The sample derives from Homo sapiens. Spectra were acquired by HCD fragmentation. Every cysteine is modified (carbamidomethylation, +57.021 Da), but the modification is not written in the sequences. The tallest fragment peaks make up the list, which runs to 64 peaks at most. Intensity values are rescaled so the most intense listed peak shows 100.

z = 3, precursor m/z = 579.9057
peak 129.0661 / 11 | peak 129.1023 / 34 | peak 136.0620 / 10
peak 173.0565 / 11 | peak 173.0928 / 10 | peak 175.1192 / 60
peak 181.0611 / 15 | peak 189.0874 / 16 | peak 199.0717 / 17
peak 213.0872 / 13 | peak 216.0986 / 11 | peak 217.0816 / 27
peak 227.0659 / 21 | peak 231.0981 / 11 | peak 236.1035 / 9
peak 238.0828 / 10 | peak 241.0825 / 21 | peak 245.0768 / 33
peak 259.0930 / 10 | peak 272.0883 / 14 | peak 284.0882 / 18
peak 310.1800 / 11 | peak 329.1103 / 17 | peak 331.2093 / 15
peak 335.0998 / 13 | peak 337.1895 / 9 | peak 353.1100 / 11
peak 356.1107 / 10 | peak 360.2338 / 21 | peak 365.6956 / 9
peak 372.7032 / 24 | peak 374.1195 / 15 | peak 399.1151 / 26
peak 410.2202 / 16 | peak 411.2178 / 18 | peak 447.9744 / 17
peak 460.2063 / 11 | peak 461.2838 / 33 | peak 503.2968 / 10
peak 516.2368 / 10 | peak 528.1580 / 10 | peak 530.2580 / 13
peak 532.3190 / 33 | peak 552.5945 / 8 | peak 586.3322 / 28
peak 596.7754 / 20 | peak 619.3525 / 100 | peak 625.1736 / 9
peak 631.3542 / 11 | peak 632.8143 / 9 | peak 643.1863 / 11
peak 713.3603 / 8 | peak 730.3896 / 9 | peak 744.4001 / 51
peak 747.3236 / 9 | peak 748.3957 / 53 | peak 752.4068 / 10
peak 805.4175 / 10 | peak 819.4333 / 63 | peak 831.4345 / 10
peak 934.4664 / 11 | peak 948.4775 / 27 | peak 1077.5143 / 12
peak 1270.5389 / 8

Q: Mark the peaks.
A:
173.0565  internal DG
173.0928  internal AT
175.1192  y1
217.0816  a2
227.0659  b2-H2O
231.0981  internal EE-CO
241.0825  internal EE-H2O
245.0768  b2
259.0930  internal EE
284.0882  b3-H2O
310.1800  y6^2
356.1107  internal EDE-H2O
360.2338  y3
365.6956  y7-H2O^2
374.1195  internal EDE
399.1151  b4-H2O
410.2202  y8^2
461.2838  y4
528.1580  b5-H2O
530.2580  y10-H2O^2
532.3190  y5
596.7754  y11^2
619.3525  y6
643.1863  b6-H2O
730.3896  y7-H2O
747.3236  y14^2
748.3957  y7
819.4333  y8
948.4775  y9
1077.5143  y10

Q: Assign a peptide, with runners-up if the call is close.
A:
- EDGDEDEEAESATGKR, high